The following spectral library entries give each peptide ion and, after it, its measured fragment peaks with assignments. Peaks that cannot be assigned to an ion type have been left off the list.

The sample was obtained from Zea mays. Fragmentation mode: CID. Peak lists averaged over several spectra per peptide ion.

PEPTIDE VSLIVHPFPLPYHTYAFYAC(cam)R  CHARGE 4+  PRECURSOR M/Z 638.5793
314.201 -- 363 = internal SLI
398.172 -- 186 = internal PYH
463.294 -- 252 = internal LIVH
569.242 -- 302 = y4
594.757 -- 334 = y9^2
595.257 -- 384 = y9^2 isotope
680.644 -- 185 = y16^3
680.985 -- 328 = y16^3 isotope
715.809 -- 259 = y11-18^2
716.309 -- 658 = y5
724.816 -- 633 = y11^2
787.345 -- 897 = y6
789.061 -- 288 = y19^3
818.071 -- 514 = y20^3
829.883 -- 658 = y13^2
903.417 -- 289 = y14^2
942.937 -- 201 = y15-18^2
950.406 -- 788 = y7
951.940 -- 1000 = y15^2
1020.470 -- 279 = y16^2
1020.973 -- 529 = y16^2 isotope
1051.455 -- 986 = y8
1070.002 -- 133 = y17^2
1448.631 -- 151 = y11
Match probability: 99%

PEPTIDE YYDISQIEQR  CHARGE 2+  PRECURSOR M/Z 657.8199
299.134 -- 353 = a2
327.128 -- 98 = b2
432.212 -- 125 = y3
442.154 -- 426 = b3
545.294 -- 188 = y4
576.276 -- 71 = y9^2
673.351 -- 259 = y5
743.353 -- 40 = y6-17
760.382 -- 960 = y6
770.323 -- 46 = b6
873.466 -- 439 = y7
988.492 -- 1000 = y8
1151.555 -- 159 = y9
Match probability: 99%